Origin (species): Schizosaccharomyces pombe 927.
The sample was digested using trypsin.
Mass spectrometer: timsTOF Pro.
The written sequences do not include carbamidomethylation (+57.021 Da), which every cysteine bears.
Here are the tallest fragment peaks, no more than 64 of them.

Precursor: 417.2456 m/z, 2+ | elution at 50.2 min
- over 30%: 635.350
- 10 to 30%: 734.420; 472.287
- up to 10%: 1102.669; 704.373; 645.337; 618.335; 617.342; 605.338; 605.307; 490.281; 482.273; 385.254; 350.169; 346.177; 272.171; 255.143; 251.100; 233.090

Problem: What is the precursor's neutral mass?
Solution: Taking the proton mass 1.00728 off the m/z and then multiplying by 2 gives 832.477 Da.

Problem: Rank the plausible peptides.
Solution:
#1 VVYSLPR, probability 99%

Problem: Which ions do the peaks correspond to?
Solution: internal-YS-H2O (233.090), internal-YS (251.100), y2-NH3 (255.143), y2 (272.171), internal-VYS (350.169), y3 (385.254), y4 (472.287), y5-H2O (617.342), y5 (635.350), y6 (734.420)

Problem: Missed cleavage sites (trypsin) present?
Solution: Count: 0.

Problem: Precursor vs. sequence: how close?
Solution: The calculated m/z is 417.2476, so the error is -4.8 ppm.